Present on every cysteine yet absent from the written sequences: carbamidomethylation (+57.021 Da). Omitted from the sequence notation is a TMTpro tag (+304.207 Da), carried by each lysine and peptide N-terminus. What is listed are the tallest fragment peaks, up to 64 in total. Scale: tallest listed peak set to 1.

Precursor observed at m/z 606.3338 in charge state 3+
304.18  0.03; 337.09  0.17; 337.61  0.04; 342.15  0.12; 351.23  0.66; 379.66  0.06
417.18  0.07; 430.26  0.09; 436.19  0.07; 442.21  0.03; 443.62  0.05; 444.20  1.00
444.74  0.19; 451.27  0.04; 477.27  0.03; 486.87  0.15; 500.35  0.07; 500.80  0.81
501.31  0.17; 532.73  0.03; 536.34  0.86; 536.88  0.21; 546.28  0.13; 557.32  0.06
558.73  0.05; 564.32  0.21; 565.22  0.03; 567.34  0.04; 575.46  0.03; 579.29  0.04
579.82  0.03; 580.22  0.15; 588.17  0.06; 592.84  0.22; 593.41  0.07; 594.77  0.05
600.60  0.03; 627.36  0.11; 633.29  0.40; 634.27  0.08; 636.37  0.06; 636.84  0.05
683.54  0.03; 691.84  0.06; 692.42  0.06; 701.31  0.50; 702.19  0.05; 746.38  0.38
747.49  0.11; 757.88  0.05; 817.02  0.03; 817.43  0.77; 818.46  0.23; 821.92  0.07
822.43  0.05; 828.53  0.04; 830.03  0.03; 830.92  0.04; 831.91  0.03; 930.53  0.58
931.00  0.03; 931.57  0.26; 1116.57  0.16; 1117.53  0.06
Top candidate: ATSHWLALSELER 0.99
Modifications: only the fixed ones
Formula: C75[13C]7H130N20[15N]2O24
Theoretical neutral mass: 1815.9804 Da
Mass error: -0.4 ppm
Protein: ThiJ/PfpI family protein (KY5_7117, A0A291QL09)
Protein positions: 117-129
Species: Streptomyces formicae
Precursor neutral mass: 1815.980 Da
Order not shown by the fragments: A1-T2
Explained peaks: 304.18 -> y2 | 417.18 -> y3 | 546.28 -> y4 | 633.29 -> y5 | 746.38 -> y6 | 817.43 -> y7 | 930.53 -> y8 | 1116.57 -> y9 | 558.73 -> y9^2+ | 477.27 -> b2 | 564.32 -> b3 | 351.23 -> b4^2+ | 444.20 -> b5^2+ | 500.80 -> b6^2+ | 592.84 -> b8^2+ | 636.37 -> b9^2+ | 821.92 -> b12^2+ | 536.34 -> a3 or b7^2+ | 627.36 -> y10^2+ or b9-H2O^2+ | 701.31 -> b4 or b10^2+ | 565.22 -> b3 isotope | 634.27 -> y5 isotope | 747.49 -> y6 isotope | 818.46 -> y7 isotope | 1117.53 -> y9 isotope

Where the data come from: The sample is from Streptomyces formicae. Conditions of this sample: material: whole-cell biomass; medium: SFM agar; time: 5 days growth. The enzyme used for digestion was trypsin. For these measurements the instrument was Orbitrap Eclipse and fragmentation was done by CID. Low-resolution MS/MS; allow 0.5 m/z on fragment masses.